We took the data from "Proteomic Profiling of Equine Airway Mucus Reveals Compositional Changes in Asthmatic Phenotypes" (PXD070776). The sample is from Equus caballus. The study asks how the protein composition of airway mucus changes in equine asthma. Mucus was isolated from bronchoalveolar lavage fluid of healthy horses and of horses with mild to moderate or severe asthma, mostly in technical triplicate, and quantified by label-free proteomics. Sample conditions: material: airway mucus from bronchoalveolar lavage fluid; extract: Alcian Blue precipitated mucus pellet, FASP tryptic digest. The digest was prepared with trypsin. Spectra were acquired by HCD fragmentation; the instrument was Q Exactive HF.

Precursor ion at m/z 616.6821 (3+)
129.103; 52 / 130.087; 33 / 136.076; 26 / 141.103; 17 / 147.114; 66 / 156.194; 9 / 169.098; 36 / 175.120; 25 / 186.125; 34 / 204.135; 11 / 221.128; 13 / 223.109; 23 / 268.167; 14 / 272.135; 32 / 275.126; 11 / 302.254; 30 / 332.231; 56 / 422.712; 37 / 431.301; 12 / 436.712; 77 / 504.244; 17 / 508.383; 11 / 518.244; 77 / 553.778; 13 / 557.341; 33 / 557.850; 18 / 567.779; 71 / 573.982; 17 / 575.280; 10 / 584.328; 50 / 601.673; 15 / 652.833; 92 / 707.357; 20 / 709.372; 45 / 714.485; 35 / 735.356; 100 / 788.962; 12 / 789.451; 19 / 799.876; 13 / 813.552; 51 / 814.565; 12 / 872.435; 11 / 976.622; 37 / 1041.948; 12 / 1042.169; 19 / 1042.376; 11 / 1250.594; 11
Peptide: RDPQTHHYVVALVK(+57.02)K
Confidence in the match: more likely than not
Measured neutral mass: 1847.024 Da
Interpreted peaks:
129.103,y(1)-18
130.087,y(1)-17
136.076,Y immonium
147.114,y(1)
272.135,b(2)
275.126,int. HH
332.231,y(2)
431.301,y(3)
436.712,b(7)(2+)
518.244,b(8)(2+)
557.341,y(9)(2+)
567.779,b(9)(2+)
652.833,b(11)(2+)
707.357,a(6)
709.372,b(12)(2+)
714.485,y(6)
735.356,b(6)
788.962,y(13)(2+)
813.552,y(7)
976.622,y(8)